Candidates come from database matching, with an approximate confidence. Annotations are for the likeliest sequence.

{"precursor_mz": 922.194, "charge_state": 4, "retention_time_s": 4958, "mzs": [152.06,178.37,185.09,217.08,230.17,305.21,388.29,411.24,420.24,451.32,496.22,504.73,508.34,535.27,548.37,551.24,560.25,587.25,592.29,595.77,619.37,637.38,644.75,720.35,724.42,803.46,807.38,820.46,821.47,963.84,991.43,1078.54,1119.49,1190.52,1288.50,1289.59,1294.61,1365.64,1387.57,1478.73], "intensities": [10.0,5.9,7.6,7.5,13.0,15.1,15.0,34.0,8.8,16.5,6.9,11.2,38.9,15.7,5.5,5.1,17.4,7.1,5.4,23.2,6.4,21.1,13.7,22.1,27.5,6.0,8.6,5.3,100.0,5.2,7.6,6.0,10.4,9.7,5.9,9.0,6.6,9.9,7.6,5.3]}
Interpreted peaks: 451.32 is y1, 508.34 is y2, 637.38 is y3, 724.42 is y4, 821.47 is y5, 411.24 is y5++, 420.24 is b1, 535.27 is b2, 592.29 is b3, 720.35 is b4, 807.38 is b5, 1288.50 is b9, 1387.57 is b10, 619.37 is y3-H2O, 803.46 is y5-H2O, 991.43 is b7-H3PO4, 1119.49 is b8-H3PO4, 1190.52 is b9-H3PO4, 1289.59 is b10-H3PO4, 185.09 is int PS, 217.08 is int SE, 305.21 is whole tag
Hits: {"[TMTpro]-DDGQSDS[Phospho]QAVDGDGK[TMTpro]TEASEALPSEGK[TMTpro]": "probable", "[TMTpro]-DDGQS[Phospho]DSQAVDGDGK[TMTpro]TEASEALPSEGK[TMTpro]": "outside chance"}
The peaks do not settle the modification site.
Modified residues: a TMTpro tag on the N-terminus, phosphorylation on S7, a TMTpro tag on K15 and a TMTpro tag on K27 | Theoretical neutral mass: 3684.7461 Da | Matched intensity: 69% | Cleavages seen: 12 of 26 | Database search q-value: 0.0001 | Neutral mass: 3684.747 Da | Order taken from the database: D6-A9, D11-L22

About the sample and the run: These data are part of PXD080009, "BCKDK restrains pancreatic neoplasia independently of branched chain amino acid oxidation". Sample: Mus musculus. Sample conditions: material: pancreas tissue; extract: phosphopeptide enrichment (Fe-NTA). Proteolysis was carried out with trypsin. Mass spectrometer: Orbitrap Fusion Lumos. Fragmentation method: HCD.